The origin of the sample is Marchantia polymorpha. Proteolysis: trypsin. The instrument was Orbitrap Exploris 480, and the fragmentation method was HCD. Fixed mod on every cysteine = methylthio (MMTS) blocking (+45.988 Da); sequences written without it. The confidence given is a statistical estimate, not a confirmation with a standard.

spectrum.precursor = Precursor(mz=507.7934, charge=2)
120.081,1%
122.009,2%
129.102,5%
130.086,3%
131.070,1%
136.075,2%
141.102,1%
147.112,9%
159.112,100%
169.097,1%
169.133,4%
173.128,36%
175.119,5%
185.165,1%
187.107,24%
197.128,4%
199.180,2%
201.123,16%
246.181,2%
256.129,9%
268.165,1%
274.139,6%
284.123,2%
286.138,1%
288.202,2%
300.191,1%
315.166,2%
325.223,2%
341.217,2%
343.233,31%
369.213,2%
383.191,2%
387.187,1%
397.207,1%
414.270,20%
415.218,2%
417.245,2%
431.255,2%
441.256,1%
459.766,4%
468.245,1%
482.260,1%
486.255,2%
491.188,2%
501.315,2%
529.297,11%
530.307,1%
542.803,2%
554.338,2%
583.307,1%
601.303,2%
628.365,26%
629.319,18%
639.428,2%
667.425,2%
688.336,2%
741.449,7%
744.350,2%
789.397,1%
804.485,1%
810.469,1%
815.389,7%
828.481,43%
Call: SVSIVDAPVK
Match confidence: very strong
Monoisotopic mass: 1013.5757 Da; Bonds covered: 8 of 9; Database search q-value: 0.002; Protein: 23 kDa subunit of oxygen evolving system of photosystem II (AXG93_509s1070, A0A176WBP4); Protein positions: 157-166; Protein's organism: Marchantia polymorpha; Observed mass: 1013.572 Da; Cleavage: one end was not made by the enzyme; Residues the ladder does not order: S1-V2
Labelled peaks:
129.102,y1-18
130.086,y1-17
147.112,y1
159.112,a2
169.097,b2-18
169.133,int. PV-28
173.128,int. SI-28
187.107,b2
197.128,int. PV
201.123,int. SI
246.181,y2
256.129,b3-18
268.165,int. APV
274.139,b3
284.123,int. DAP
286.138,int. VDA
300.191,int. VSI
325.223,y3-18
343.233,y3
369.213,b4-18
383.191,int. VDAP
414.270,y4
415.218,int. SIVD
529.297,y5
583.307,b6-18
628.365,y6
741.449,y7
810.469,y8-18
828.481,y8